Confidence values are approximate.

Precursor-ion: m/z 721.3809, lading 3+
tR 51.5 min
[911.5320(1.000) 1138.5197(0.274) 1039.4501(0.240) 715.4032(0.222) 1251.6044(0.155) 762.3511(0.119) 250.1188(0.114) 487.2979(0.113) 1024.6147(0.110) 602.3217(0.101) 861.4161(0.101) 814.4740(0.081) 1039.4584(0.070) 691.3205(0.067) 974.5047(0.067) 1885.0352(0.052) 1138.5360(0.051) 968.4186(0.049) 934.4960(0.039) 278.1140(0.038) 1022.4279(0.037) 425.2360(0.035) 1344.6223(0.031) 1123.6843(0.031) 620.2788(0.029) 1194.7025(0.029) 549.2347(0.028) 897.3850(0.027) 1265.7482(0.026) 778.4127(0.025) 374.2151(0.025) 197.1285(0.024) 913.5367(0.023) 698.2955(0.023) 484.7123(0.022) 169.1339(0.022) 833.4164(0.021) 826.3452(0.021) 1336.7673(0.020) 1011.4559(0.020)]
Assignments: 374.2151 = y3 +AQR, 487.2979 = y4 +L, 602.3217 = y5 +D, 715.4032 = y6 +L, 814.4740 = y7 +V, 911.5320 = y8 +P, 1024.6147 = y9 +L, 1123.6843 = y10 +V, 1194.7025 = y11 +A, 1265.7482 = y12 +A, 1885.0352 = y18, 278.1140 = b2 +NY, 698.2955 = b6, 826.3452 = b7 +Q, 897.3850 = b8 +A, 968.4186 = b9 +A, 484.7123 = b9++, 1039.4584 = b10 +A, 1138.5197 = b11 +V, 1251.6044 = b12 +L, 934.4960 = y18-NH3++, 1022.4279 = b10-NH3, 250.1188 = a2, 1011.4559 = a10, 169.1339 = int(PV-CO), 197.1285 = int(PV), 425.2360 = int(PVLD), 620.2788 = int(PEGHQA)
Top candidate: NYPEGHQAAAVLPVLDLAQR (near certain)
Molecular formula: C96H152N28O29
Theoretical neutral mass: 2161.1280 Da
Bonds covered: 13 of 19
Order not fixed by the main ion series: N1-Y2, P3-H6, A18-R20

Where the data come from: Peptides were produced with trypsin as the protease.